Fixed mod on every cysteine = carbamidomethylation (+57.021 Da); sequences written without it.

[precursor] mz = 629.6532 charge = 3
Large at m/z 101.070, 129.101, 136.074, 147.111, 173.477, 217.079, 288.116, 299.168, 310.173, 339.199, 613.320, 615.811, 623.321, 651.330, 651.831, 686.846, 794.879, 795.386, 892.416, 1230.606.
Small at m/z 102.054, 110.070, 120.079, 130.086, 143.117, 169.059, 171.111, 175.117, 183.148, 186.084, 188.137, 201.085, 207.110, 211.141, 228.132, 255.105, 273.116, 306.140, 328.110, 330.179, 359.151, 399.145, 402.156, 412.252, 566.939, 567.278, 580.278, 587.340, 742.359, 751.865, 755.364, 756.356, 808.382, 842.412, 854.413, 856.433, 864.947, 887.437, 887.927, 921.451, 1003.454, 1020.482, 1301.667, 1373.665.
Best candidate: LGQSEAAPLQHSMNIYK (0.99)
Mass error: +1.1 ppm
Share of listed intensity explained: 58%
Bonds covered: 10 of 16
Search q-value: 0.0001
Order not shown by the fragments: L1-G2, S4-E5, P8-L9, S12-I15
Marked peaks:
mz,ion
147.111,y1
310.173,y2
755.364,y6
892.416,y7
1020.482,y8
1230.606,y10
615.811,y10 2+
651.330,y11 2+
686.846,y12 2+
794.879,y14 2+
171.111,b2
299.168,b3
129.101,y1-H2O
130.086,y1-NH3
1003.454,y8-NH3
742.359,y13-H2O 2+
143.117,a2
255.105,internal GQS-H2O
273.116,internal GQS
288.116,internal SEA
339.199,internal PLQ
359.151,internal SEAA
402.156,internal GQSE
101.070,immonium Q
102.054,immonium E
110.070,immonium H
136.074,immonium Y
651.831,y11 2+ isotope
795.386,y14 2+ isotope

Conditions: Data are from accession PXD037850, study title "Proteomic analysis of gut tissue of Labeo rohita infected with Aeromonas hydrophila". Sample: Labeo rohita. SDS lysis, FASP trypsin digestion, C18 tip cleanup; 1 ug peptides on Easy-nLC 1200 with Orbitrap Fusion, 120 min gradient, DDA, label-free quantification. Sample conditions: material: intestine tissue; treatment: vehicle (PBS injection); time: 48 hours post infection. Digestion of the proteins employed trypsin. Data were collected with HCD fragmentation on Orbitrap Fusion.